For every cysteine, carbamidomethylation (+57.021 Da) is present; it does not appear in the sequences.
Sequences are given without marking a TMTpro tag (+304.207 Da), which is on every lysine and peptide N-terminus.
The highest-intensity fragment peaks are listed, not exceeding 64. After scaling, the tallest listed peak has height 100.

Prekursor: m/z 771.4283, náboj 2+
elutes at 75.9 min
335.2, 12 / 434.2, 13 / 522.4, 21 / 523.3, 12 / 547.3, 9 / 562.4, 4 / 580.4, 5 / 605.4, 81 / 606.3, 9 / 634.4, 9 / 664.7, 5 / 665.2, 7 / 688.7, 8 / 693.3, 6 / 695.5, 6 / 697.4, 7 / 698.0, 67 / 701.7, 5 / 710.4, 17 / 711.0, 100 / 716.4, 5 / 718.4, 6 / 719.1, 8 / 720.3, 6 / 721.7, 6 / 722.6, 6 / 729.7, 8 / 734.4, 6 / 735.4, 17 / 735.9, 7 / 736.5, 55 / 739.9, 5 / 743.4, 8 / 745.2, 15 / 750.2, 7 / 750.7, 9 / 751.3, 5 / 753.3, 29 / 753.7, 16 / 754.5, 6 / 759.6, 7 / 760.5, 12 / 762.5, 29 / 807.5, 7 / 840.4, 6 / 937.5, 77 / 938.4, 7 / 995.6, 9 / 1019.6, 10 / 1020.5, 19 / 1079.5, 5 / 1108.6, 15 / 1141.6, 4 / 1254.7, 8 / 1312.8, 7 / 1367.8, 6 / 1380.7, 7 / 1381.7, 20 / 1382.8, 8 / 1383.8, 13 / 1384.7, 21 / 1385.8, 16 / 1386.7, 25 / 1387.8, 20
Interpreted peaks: 605.4 (y5), 807.5 (y7 +SD), 995.6 (y9 +ST), 1108.6 (y10 +L), 434.2 (b1 +E), 547.3 (b2 +L), 634.4 (b3 +S), 735.4 (b4 +T), 937.5 (b6 +SD), 1141.6 (b8 +GF), 1254.7 (b9 +I), 1367.8 (b10 +L), 718.4 (b4-NH3), 762.5 (parent-H2O^2), 938.4 (b6 isotope)
Leading candidate: ELSTSDGFILR (confident)
PTMs: only the fixed ones
Precursor mass error: -0.1 ppm
Matched intensity: 30%
Bond coverage: 8 of 10
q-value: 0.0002
From protein: Trehalase (KY5_1677, A0A291Q5C8)
Order not shown by the fragments: S5-D6, G7-F8

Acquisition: Sampled organism(s): Streptomyces formicae. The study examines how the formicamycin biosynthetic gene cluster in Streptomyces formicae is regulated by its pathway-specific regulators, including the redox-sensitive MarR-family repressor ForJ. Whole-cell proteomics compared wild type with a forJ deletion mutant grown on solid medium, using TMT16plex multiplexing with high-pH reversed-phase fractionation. Recorded for this sample: material: whole-cell biomass; medium: SFM agar; time: 5 days growth. Digest: trypsin. Which instrument and fragmentation? Orbitrap Eclipse and CID. Fragment masses are of low resolution, good to about 0.5 m/z.